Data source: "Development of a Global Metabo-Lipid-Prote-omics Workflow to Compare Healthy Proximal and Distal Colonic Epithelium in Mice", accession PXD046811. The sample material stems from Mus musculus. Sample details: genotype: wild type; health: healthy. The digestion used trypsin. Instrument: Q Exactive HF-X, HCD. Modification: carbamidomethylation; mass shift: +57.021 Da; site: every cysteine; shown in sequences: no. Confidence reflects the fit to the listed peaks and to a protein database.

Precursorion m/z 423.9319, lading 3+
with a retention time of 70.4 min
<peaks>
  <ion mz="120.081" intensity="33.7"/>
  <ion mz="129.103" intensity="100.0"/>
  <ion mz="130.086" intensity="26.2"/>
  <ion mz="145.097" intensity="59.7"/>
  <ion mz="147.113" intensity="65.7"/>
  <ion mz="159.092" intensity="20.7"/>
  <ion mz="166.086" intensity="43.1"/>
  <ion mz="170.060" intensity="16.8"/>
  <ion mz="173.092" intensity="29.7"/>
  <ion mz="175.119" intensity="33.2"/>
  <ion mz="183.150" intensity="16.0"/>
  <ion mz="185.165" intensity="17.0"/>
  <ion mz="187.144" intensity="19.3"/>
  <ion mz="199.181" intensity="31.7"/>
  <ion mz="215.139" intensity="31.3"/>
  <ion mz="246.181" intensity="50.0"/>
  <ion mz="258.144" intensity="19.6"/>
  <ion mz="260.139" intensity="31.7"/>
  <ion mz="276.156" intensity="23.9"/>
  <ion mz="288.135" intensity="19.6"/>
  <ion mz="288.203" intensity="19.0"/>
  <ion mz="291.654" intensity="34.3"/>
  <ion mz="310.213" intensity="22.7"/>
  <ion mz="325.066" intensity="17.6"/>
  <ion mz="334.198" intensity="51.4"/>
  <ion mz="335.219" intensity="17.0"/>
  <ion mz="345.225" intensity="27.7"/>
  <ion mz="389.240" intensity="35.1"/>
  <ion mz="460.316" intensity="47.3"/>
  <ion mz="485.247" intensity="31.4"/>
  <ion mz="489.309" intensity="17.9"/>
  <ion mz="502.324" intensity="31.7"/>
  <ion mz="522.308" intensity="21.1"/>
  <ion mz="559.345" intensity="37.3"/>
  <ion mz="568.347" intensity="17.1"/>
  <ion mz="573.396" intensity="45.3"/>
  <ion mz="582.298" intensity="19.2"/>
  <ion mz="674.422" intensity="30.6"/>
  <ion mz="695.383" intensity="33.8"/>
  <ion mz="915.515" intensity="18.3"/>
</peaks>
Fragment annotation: [(147.113, "y1+ +K"), (276.156, "y2+ +E"), (389.240, "y3+ +L"), (502.324, "y4+ +I"), (915.515, "y8+"), (522.308, "y9++ +K"), (129.103, "y1-H2O+"), (130.086, "y1-NH3+"), (258.144, "y2-H2O+"), (489.309, "b9-NH3++"), (199.181, "a2+")]
Sequences that fit:
1. ILKDNLAILEK (very high)
Modified residues: none
Molecular formula: C58H104N14O17
Calculated mass: 1268.7704 Da
Mass error: +2.7 ppm
Explained intensity: 31%
Backbone bonds with an ion: 6 of 10
Taxon: Mus musculus
Order not fixed by the main ion series: D4-A7